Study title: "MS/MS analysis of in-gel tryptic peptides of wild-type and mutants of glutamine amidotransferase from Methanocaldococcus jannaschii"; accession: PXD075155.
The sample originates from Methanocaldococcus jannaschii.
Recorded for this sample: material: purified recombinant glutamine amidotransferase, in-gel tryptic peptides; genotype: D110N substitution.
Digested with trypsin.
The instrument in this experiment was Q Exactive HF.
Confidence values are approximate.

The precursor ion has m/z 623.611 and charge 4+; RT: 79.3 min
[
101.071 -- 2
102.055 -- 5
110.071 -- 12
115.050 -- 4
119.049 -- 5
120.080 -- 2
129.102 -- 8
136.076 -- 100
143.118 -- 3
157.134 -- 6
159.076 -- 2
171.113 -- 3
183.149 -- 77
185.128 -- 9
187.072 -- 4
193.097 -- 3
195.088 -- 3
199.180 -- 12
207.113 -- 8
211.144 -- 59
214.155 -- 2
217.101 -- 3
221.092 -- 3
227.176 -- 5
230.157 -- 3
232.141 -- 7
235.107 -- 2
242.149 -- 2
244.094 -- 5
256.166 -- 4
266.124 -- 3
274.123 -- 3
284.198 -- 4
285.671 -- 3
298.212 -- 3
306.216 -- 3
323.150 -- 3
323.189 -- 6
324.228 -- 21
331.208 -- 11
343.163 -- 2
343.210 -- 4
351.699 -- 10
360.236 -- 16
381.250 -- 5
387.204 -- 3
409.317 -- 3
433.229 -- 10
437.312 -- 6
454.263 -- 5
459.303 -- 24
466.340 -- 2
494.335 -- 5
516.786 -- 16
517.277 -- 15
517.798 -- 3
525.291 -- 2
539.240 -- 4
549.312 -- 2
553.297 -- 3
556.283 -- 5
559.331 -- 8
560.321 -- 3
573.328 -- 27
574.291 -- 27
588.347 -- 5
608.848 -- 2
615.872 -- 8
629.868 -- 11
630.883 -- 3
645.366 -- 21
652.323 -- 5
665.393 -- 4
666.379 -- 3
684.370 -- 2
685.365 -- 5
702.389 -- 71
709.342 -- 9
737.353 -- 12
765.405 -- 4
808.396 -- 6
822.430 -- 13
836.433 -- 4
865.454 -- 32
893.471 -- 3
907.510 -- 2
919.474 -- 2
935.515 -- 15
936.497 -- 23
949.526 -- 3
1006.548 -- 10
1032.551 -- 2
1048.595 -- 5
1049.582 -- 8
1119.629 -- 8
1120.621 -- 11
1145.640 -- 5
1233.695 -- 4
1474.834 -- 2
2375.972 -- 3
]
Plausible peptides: no confident match